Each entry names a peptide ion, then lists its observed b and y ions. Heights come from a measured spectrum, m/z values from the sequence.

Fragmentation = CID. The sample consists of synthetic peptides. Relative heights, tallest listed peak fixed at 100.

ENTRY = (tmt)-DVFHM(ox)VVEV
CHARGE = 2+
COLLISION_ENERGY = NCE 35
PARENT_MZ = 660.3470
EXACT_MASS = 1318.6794
247.13 3 [y2+]
345.20 100 [b1+]
346.20 6 [y3+]
365.18 7 [y6++]
438.22 28 [b5++]
487.75 38 [b6++]
488.25 15 [y8++]
537.29 63 [b7++]
591.33 4 [b3+]
592.30 4 [y5+]
601.81 63 [b8++]
728.39 7 [b4+]
729.36 3 [y6+]
875.43 3 [b5+]
876.43 1 [y7+]
974.50 4 [b6+]
975.50 3 [y8+]

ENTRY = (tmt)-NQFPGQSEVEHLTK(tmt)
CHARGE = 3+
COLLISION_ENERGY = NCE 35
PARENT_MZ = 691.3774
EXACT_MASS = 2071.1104
239.17 1 [y2++]
295.71 1 [y3++]
344.21 5 [b1+]
364.24 16 [y4++]
376.28 33 [y1+]
428.76 11 [y5++]
472.27 15 [b2+]
477.32 100 [y2+]
478.29 29 [y6++]
542.81 4 [y7++]
586.33 19 [y8++]
590.41 55 [y3+]
619.34 61 [b3+]
650.36 12 [y9++]
678.87 13 [y10++]
716.39 3 [b4+]
727.47 64 [y4+]
741.86 65 [b11++]
773.41 7 [b5+]
798.40 51 [b12++]
800.93 8 [y12++]
848.93 23 [b13++]
856.51 28 [y5+]
864.96 8 [y13++]
901.47 15 [b6+]
955.58 5 [y6+]
988.50 5 [b7+]
1117.55 13 [b8+]
1171.65 4 [y8+]
1216.62 9 [b9+]
1345.66 25 [b10+]

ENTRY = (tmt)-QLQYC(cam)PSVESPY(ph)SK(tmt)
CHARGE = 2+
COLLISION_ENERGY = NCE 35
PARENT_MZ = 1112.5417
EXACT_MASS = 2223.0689
358.23 13 [b1+]
376.28 11 [y1+]
463.31 4 [y2+]
471.31 16 [b2+]
599.37 40 [b3+]
706.34 3 [y3+]
762.43 37 [b4+]
803.39 66 [y4+]
890.42 80 [y5+]
922.47 100 [b5+]
1019.52 13 [b6+]
1118.53 3 [y7+]
1205.62 41 [b8+]
1302.62 65 [y9+]
1334.66 64 [b9+]
1421.69 37 [b10+]
1462.65 6 [y10+]
1625.71 16 [y11+]
1761.78 2 [b12+]
1848.81 4 [b13+]
1866.85 8 [y13+]

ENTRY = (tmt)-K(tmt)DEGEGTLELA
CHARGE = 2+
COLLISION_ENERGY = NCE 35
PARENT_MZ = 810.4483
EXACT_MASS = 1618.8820
509.28 8 [b5++]
537.80 3 [b6++]
587.43 3 [b1+]
588.32 12 [b7++]
644.86 17 [b8++]
702.46 11 [b2+]
709.38 100 [b9++]
765.92 52 [b10++]
831.50 2 [b3+]
918.44 1 [y9+]
1017.56 2 [b5+]
1175.63 2 [b7+]
1288.71 2 [b8+]
1417.76 1 [b9+]